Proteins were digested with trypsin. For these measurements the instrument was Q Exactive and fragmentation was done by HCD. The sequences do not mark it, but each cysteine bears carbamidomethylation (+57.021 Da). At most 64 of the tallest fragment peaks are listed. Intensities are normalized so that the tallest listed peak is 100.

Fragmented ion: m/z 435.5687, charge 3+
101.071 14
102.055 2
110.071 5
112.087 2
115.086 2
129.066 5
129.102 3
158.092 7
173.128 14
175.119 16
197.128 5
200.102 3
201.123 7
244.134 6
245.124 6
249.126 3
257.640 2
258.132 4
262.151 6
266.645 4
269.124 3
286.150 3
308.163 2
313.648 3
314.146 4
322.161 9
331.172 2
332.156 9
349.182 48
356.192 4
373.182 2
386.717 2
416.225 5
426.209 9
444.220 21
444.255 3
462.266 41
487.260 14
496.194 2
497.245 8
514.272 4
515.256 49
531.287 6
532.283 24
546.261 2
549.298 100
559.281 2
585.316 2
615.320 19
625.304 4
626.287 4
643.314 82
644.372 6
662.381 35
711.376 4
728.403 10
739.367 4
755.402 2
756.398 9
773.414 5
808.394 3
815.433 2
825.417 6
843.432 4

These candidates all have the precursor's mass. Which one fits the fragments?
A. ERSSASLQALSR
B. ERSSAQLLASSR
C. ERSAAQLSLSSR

C, ERSAAQLSLSSR. Ion types: b and y; matched: 4 for A, 5 for B and 15 for C.

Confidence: very strong
Ions assigned: y1 175.12, y2 262.15, y3 349.18, y4 462.27, y5 549.30, y6 662.38, b2 286.15, b3 373.18, b4 444.22, b5 515.26, b5++ 258.13, b6 643.31, b6++ 322.16, b7 756.40, b8 843.43, y1-NH3 158.09, y2-NH3 245.12, y3-H2O 331.17, y3-NH3 332.16, y4-H2O 444.26, y5-H2O 531.29, y6-H2O 644.37, y7-NH3 773.41, y7-H2O++ 386.72, b2-NH3 269.12, b4-H2O 426.21, b5-H2O 497.25, b5-H2O++ 249.13, b6-H2O 625.30, b6-NH3 626.29, b6-NH3++ 313.65, b7-NH3 739.37, b8-H2O 825.42, a1 102.06, a4 416.23, a5 487.26, a6 615.32, a7 728.40, a8 815.43, internal LS-CO 173.13, internal AQ 200.10, internal LS 201.12, imm. Q 101.07, imm. R-NH3 112.09